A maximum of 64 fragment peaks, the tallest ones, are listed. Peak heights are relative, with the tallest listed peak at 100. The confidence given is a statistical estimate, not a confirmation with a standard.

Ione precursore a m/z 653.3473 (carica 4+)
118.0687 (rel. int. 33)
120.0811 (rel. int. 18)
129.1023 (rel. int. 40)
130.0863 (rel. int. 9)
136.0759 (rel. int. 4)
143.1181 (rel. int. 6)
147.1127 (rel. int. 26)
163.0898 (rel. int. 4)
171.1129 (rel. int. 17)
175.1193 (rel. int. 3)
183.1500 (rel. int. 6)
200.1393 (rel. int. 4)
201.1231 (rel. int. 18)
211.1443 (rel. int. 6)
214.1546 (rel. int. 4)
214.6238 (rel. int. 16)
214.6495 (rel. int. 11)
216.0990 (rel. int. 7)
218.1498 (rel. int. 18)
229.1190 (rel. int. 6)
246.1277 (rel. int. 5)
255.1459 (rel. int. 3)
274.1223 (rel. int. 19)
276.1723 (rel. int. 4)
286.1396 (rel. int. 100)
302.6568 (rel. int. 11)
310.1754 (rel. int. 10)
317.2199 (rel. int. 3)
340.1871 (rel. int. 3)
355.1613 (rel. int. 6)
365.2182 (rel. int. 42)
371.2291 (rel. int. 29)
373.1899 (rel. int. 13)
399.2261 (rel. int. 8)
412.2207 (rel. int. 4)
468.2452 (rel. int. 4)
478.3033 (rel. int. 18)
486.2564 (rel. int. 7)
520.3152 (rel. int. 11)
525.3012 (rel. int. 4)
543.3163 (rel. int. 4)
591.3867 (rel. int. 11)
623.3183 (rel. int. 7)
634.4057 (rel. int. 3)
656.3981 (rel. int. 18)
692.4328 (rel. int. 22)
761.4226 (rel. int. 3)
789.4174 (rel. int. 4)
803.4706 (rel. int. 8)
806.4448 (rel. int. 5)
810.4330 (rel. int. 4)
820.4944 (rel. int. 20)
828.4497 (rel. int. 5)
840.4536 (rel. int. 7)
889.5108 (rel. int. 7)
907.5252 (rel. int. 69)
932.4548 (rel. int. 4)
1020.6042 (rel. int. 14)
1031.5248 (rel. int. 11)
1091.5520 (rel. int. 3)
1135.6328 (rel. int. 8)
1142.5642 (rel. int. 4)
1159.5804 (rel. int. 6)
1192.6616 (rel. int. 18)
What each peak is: y_1 +K (147.1127); y_2 +Y (310.1754); y_4 +PI (520.3152); y_7 +NTA (806.4448); b_2 +FK (276.1723); b_5 +AEF (623.3183); y_1-H2O (129.1023); y_1-NH3 (130.0863); y_7-NH3 (789.4174); y_21-NH3^2 (1159.5804); immonium F (120.0811); immonium Y (136.0759)
Likeliest peptide: FKAEFPIFDKVDVNGPNTAPIYK 90%
PTMs: none
Chemical formula: C124H184N28O34
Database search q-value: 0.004
Organism: Brachypodium distachyon
Measured neutral mass: 2609.360 Da
Likely also present: LGDLSQTLIFAK, charge 2, m/z 653.38; its peaks: b_2 (171.1129); y_2 (218.1498); b_3 (286.1396); y_3 (365.2182); b_4 (399.2261); y_4 (478.3033); b_5 (486.2564); y_5 (591.3867); y_6 (692.4328); y_7 (820.4944); b_8 (828.4497); y_8 (907.5252); y_9 (1020.6042); y_10 (1135.6328); y_11 (1192.6616)

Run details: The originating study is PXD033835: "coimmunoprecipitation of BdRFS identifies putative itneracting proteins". Organism: Brachypodium distachyon. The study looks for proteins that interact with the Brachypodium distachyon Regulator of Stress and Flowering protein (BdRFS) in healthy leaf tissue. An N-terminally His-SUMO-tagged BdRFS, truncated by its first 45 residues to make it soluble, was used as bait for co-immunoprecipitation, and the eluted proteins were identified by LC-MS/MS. Sample conditions: material: leaf; health: healthy; extract: co-immunoprecipitation eluate, in-gel trypsin digest. Proteins were cut into peptides with trypsin. MS/MS on Q Exactive HF, fragmentation by HCD.